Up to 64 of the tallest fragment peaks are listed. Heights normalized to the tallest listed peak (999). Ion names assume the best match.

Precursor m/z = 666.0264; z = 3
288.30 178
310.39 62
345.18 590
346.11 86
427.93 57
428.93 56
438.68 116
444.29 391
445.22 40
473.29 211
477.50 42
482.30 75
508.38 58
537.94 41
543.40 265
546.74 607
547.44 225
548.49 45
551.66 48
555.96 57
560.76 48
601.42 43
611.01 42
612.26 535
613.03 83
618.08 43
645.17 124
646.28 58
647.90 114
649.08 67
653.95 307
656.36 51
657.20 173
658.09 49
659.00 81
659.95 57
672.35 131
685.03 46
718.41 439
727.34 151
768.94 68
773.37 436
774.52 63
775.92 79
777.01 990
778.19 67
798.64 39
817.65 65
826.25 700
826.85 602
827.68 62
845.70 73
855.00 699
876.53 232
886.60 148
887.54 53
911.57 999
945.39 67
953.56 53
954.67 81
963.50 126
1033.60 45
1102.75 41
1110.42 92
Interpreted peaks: 288.30 [y2]; 345.18 [y3]; 444.29 [y4]; 543.40 [y5]; 672.35 [y6]; 773.37 [y7]; 886.60 [y8]; 1033.60 [y9]; 560.76 [y10^2+]; 768.94 [y14^2+]; 876.53 [b6]; 963.50 [b7]; 1110.42 [b8]; 555.96 [b8^2+]; 612.26 [b9^2+]; 727.34 [b11^2+]; 777.01 [b12^2+]; 826.25 [b13^2+]; 855.00 [b14^2+]; 911.57 [b15^2+]; 945.39 [b7-H2O]; 546.74 [b8-H2O^2+]; 653.95 [b10-H2O^2+]; 718.41 [b11-H2O^2+]; 445.22 [y4 13C]; 774.52 [y7 13C]; 887.54 [y8 13C]
Peptide call: [+229.1629]-ETAN[+0.9840]MVSFLTEVVGIR - 80% / something unlisted - 20%

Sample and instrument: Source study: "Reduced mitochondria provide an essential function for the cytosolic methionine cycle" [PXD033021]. The sample analysed here came from Paratrimastix pyriformis. Experimental condition: material: cells; tmt channels: differential centrifugation subcellular fractions (LOPIT). Digestion: trypsin. The instrument was Orbitrap Fusion, and the fragmentation method was CID. Expect fragment mass errors of up to 0.5 m/z.